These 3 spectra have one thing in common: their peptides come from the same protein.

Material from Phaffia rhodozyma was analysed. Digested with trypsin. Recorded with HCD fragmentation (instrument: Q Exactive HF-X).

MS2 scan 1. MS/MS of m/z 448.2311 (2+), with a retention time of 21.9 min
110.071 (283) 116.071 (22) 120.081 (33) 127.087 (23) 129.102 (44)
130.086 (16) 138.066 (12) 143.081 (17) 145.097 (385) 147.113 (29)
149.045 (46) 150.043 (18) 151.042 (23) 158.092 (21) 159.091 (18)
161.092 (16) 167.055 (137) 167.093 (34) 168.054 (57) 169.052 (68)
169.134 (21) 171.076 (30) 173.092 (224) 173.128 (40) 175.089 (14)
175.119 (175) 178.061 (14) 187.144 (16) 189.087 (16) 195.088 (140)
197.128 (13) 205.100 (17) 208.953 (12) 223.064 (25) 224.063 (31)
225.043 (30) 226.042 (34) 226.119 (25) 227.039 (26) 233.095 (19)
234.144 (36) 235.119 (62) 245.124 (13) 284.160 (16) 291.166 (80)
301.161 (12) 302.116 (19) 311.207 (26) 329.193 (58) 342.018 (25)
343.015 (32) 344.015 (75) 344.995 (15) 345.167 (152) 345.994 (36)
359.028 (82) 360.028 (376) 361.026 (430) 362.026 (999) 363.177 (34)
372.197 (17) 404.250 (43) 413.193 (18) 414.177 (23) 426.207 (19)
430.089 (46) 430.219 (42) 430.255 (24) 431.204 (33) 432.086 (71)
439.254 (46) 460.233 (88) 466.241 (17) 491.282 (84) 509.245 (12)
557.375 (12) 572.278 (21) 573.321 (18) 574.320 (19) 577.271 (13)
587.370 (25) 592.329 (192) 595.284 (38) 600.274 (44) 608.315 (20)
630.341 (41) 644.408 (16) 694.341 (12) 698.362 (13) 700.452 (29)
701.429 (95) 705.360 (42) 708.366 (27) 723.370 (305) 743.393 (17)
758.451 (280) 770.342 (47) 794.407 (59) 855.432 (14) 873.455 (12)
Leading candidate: TAMTSLGSK
Conf.: 99%
Peaks accounted for: 147.113: y1; 234.144: y2; 291.166: y3; 404.250: y4; 491.282: y5; 592.329: y6; 723.370: y7; 794.407: y8; 173.092: b2; 129.102: y1-H2O; 130.086: y1-NH3; 574.320: y6-H2O; 705.360: y7-H2O; 145.097: a2

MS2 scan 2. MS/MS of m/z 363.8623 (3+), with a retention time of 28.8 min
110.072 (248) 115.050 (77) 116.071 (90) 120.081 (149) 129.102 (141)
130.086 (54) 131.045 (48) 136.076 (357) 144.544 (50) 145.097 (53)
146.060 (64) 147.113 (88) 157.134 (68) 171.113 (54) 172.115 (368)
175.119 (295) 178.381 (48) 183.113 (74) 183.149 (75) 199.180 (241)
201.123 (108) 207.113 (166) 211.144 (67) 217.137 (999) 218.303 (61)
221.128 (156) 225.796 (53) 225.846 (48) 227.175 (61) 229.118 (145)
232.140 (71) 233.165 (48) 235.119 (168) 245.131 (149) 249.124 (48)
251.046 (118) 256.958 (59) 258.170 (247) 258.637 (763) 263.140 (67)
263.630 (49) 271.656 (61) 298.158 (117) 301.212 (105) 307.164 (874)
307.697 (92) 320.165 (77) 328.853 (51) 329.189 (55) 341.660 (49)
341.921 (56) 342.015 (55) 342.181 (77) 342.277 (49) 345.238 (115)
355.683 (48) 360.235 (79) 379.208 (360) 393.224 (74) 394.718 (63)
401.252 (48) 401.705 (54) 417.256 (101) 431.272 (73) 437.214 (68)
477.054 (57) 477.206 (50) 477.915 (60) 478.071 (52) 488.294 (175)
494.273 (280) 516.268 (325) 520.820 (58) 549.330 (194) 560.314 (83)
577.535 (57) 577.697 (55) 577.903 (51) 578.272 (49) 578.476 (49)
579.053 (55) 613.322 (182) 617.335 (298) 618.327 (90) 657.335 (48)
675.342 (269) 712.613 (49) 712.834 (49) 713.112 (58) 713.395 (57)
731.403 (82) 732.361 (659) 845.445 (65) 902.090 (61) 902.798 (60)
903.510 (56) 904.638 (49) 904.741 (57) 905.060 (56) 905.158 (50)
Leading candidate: MIIDEAK(gg)R
Conf.: 99%
Peaks accounted for: 175.119: y1; 417.256: y2; 488.294: y3; 617.335: y4; 732.361: y5; 845.445: y6; 245.131: b2; 217.137: a2

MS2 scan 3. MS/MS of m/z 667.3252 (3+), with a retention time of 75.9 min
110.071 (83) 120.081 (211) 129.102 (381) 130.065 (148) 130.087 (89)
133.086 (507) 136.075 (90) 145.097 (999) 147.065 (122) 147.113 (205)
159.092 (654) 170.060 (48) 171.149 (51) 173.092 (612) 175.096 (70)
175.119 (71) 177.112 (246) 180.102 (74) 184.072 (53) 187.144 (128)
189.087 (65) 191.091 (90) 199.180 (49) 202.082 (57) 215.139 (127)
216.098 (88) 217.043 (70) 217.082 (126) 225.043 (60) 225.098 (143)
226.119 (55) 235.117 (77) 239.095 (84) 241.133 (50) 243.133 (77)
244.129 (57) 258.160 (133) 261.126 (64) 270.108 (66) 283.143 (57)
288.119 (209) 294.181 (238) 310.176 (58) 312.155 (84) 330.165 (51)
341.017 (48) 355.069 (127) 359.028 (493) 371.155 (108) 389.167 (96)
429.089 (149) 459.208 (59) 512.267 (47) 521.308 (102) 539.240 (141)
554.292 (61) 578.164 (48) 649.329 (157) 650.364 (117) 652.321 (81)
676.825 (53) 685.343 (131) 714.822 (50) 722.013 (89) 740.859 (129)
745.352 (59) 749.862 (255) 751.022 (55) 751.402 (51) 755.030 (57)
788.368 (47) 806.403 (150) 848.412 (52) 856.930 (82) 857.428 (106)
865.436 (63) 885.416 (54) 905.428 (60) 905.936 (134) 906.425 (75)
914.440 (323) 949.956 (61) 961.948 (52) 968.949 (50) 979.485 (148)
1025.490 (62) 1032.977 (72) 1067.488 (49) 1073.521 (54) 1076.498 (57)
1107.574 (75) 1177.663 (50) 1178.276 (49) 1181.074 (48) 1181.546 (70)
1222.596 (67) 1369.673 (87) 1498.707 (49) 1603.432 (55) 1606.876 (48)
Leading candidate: TADTIEFDKNNTENLFK
Conf.: 99%
Peaks accounted for: 147.113: y1; 294.181: y2; 521.308: y4; 751.402: y6; 865.436: y7; 979.485: y8; 1107.574: y9; 554.292: y9²⁺; 1222.596: y10; 1369.673: y11; 685.343: y11²⁺; 1498.707: y12; 749.862: y12²⁺; 806.403: y13²⁺; 856.930: y14²⁺; 914.440: y15²⁺; 949.956: y16²⁺; 173.092: b2; 288.119: b3; 389.167: b4; 129.102: y1-H2O; 130.087: y1-NH3; 848.412: y7-NH3; 676.825: y11-NH3²⁺; 740.859: y12-H2O²⁺; 905.428: y15-H2O²⁺; 905.936: y15-NH3²⁺; 270.108: b3-H2O; 371.155: b4-H2O; 145.097: a2; 187.144: TI-CO internal; 189.087: DT-CO internal; 215.139: TI internal; 216.098: NT internal; 217.082: DT internal; 243.133: IE internal; 244.129: DK internal; 312.155: DTI-H2O internal; 330.165: DTI internal; 459.208: DTIE internal; 120.081: Imm-F; 857.428: y14²⁺ iso1

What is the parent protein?
T-complex protein 1 subunit epsilon (A0A0F7SH22).

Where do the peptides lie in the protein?
TADTIEFDKNNTENLFK (152-168), TAMTSLGSK (169-177), MIIDEAKR (394-401).

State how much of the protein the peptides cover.
Coverage: 34 of 543 residues, 6%.